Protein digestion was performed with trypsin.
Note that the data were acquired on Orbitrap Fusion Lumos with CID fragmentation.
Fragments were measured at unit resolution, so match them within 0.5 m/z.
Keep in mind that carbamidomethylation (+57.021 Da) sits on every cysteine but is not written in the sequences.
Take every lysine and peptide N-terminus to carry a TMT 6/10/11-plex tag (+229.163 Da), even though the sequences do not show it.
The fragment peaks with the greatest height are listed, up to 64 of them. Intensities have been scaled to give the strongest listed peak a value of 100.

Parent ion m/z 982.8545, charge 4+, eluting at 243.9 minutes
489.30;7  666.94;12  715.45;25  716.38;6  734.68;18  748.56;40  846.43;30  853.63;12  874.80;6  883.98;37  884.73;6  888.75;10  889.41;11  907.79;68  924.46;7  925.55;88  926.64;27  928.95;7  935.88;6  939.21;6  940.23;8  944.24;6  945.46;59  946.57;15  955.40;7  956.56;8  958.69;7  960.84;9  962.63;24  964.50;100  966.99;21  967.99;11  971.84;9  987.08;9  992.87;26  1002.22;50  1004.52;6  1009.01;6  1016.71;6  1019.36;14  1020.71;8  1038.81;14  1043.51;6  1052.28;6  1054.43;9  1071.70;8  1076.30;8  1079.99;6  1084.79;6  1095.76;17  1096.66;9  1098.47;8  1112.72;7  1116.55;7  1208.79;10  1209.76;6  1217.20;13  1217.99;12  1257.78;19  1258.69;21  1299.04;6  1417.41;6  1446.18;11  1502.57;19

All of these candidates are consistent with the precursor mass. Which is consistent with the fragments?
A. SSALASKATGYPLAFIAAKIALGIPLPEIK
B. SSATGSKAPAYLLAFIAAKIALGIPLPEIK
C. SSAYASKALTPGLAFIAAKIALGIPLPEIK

Choice A, SSALASKATGYPLAFIAAKIALGIPLPEIK. The b and y ion matches total 28 for A, 23 for B and 23 for C.

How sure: secure, 99%
Peak annotations:
  489.30 y2
  666.94 b10²⁺
  715.45 y4
  716.38 y4 isotope
  748.56 b11²⁺
  846.43 b19³⁺
  853.63 b13²⁺
  883.98 b20³⁺
  889.41 b14²⁺
  907.79 b21³⁺
  925.55 y6
  926.64 y6 isotope
  945.46 b22³⁺
  962.63 b15²⁺
  964.50 b23³⁺
  1002.22 b24³⁺
  1019.36 b16²⁺
  1020.71 y7-H2O
  1038.81 y7
  1095.76 y8
  1096.66 y8 isotope
  1208.79 y9
  1209.76 y9 isotope
  1217.20 y19²⁺
  1257.78 b9-H2O
  1258.69 b9-NH3
  1299.04 y20²⁺
  1417.41 b22²⁺
  1446.18 b23²⁺
  1502.57 b24²⁺